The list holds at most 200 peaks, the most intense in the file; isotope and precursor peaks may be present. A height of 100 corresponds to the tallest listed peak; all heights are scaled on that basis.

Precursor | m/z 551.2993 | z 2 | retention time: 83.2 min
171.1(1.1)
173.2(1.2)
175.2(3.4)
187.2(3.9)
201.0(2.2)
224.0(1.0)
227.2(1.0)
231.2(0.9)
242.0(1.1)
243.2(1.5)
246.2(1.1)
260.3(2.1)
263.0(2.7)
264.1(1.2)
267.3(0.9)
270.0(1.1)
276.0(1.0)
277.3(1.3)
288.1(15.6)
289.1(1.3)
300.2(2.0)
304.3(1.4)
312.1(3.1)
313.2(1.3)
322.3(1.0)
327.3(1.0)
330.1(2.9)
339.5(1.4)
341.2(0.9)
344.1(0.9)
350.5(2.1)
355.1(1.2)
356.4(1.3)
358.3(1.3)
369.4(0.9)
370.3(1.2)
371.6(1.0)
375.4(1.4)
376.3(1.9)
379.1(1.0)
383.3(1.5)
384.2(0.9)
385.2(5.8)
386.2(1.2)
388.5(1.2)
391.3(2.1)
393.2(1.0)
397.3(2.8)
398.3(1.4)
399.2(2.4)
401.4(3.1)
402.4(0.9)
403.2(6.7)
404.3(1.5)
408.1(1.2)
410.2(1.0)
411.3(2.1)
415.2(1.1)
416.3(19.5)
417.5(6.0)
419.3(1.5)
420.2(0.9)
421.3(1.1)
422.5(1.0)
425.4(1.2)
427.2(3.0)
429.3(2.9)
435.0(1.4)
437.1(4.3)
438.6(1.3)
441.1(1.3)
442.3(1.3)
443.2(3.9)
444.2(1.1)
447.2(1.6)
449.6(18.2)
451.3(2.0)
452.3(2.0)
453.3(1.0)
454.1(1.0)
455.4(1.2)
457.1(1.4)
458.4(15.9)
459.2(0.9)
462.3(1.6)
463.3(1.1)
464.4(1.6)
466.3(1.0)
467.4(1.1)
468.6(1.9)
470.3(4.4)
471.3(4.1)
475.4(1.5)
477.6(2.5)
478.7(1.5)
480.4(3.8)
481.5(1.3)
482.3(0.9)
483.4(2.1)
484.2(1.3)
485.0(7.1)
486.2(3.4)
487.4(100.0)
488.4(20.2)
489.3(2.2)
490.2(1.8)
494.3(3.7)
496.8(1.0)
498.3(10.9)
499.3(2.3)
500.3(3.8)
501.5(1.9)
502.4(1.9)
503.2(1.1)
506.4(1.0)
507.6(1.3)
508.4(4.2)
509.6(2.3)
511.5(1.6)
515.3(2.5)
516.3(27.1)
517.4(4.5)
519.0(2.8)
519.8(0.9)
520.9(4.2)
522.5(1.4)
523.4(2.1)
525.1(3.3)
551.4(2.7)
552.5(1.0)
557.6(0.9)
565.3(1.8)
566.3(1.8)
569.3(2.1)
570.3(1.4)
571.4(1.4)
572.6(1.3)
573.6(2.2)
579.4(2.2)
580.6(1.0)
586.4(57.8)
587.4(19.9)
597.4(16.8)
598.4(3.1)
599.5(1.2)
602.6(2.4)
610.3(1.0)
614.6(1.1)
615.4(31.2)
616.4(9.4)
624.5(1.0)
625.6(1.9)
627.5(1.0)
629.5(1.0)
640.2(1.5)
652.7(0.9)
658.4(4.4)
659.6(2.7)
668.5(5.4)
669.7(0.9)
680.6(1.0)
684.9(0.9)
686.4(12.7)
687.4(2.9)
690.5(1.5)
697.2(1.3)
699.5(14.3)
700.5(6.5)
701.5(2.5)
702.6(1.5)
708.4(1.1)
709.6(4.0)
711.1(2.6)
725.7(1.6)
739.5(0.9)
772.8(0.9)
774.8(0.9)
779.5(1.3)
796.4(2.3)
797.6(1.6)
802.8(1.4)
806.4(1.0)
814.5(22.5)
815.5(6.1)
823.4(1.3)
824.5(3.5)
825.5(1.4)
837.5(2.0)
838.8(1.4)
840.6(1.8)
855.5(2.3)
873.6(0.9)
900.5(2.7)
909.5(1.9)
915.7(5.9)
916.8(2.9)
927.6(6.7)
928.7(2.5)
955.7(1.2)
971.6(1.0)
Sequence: DATDLVAQLR (confidence 99%)
Monoisotopic mass: 1100.5826 Da
Precursor mass error: +1.3 ppm
Share of listed intensity explained: 59%
Measured neutral mass: 1100.584 Da
Residues whose order the peaks leave open: D1-A2, Q8-L9
Fragment assignments: [(175.2, "y1"), (187.2, "b2"), (288.1, "b3"), (385.2, "b4-H2O"), (386.2, "b4-H2O isotope"), (403.2, "b4"), (404.3, "b4 isotope"), (416.3, "y3"), (417.5, "y3 isotope"), (458.4, "y8++"), (470.3, "y4-NH3"), (487.4, "y4"), (488.4, "y4 isotope"), (498.3, "b5-H2O"), (499.3, "b5-H2O isotope"), (516.3, "b5"), (517.4, "b5 isotope"), (586.4, "y5"), (587.4, "y5 isotope"), (597.4, "b6-H2O"), (598.4, "b6-H2O isotope"), (615.4, "b6"), (616.4, "b6 isotope"), (686.4, "b7"), (687.4, "b7 isotope"), (699.5, "y6"), (700.5, "y6 isotope"), (814.5, "y7"), (815.5, "y7 isotope"), (927.6, "b9"), (928.7, "b9 isotope")]

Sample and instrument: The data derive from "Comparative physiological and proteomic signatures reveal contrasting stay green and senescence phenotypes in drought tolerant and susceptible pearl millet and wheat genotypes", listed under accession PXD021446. The study's record names Triticum aestivum and [Pennisetum] glaucum subsp. monodii. Conditions of this sample: extract: total protein, SDS-PAGE pre-fractionated, in-gel tryptic digest. Proteolytic enzyme: trypsin. Instrument: LTQ Orbitrap Elite; fragmentation: CID. Fragment tolerance: 0.5 m/z.